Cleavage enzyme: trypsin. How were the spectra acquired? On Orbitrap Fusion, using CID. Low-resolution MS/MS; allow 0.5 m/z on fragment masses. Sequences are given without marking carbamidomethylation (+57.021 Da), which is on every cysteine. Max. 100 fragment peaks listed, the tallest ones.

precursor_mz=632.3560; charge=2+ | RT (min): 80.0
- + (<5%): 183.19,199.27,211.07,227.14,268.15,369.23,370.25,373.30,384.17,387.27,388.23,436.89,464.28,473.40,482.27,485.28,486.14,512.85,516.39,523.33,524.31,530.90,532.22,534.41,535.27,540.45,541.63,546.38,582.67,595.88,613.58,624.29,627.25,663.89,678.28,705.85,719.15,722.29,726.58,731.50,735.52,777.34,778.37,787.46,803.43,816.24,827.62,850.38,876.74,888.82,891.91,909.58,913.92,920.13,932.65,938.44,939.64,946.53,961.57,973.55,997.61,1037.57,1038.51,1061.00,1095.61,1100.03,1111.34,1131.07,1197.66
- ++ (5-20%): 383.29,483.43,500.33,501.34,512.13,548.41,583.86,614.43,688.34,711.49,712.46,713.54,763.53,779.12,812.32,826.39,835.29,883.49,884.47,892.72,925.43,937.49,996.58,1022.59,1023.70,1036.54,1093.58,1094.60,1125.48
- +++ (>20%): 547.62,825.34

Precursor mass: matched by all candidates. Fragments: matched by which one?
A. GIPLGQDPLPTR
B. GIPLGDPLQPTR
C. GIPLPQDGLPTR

B.

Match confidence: almost certain, 99%
Peak labels: 268.15 is b3, 373.30 is y3, 501.34 is y4, 547.62 is y10^2, 614.43 is y5, 711.49 is y6, 763.53 is b8, 883.49 is y8, 884.47 is y8 iso1, 996.58 is y9, 997.61 is y9 iso1, 1093.58 is y10, 1094.60 is y10 iso1